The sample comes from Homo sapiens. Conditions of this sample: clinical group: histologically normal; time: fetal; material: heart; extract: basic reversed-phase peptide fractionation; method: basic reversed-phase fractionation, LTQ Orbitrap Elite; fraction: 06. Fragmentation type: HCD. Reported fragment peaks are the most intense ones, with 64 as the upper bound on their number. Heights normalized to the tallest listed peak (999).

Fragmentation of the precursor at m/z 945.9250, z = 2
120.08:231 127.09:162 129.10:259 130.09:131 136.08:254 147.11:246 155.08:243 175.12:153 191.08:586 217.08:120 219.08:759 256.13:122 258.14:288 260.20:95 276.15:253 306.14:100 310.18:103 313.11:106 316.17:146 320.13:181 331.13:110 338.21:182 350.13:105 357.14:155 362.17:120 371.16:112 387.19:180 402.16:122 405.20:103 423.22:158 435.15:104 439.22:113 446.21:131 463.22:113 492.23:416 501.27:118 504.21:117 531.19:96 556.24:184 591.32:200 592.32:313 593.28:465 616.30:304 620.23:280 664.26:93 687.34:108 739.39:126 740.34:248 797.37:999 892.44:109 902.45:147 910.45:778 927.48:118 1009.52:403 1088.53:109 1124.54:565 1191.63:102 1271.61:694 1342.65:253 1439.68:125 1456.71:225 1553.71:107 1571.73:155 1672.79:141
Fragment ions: y1 = 147.11, y2 = 276.15, y3 = 405.20, y4 = 492.23, y5 = 593.28, y6 = 740.34, y7 = 797.37, y8 = 910.45, y9 = 1009.52, y10 = 1124.54, y11 = 1271.61, y12 = 1342.65, y13 = 1456.71, y14 = 1571.73, b2 = 219.08, b3 = 320.13, b4 = 435.15, b6 = 620.23, y1-H2O = 129.10, y1-NH3 = 130.09, y2-H2O = 258.14, y3-H2O = 387.19, y8-H2O = 892.44, y13-NH3 = 1439.68, y14-H2O = 1553.71, b2-CH4SO = 155.08, b3-CH4SO = 256.13, b4-CH4SO = 371.16, b5-H2O = 531.19, b6-CH4SO = 556.24, a2 = 191.08, internal-TD = 217.08, internal-GFT = 306.14, internal-TDN-H2O = 313.11, internal-TDN = 331.13, internal-FDV = 362.17, internal-ATDN = 402.16, imm(F) = 120.08
Proposed peptide: M[Oxidation]ATDNAFDVLGFTSEEK (prob. 99%)
Mods: oxidation on M1
Molecular formula: C81H123N19O31S
Theoretical neutral mass: 1889.8353 Da
Share of listed intensity explained: 73%
Bonds covered: 15 of 16
Protein's organism: Homo sapiens
Order taken from the database: M1-A2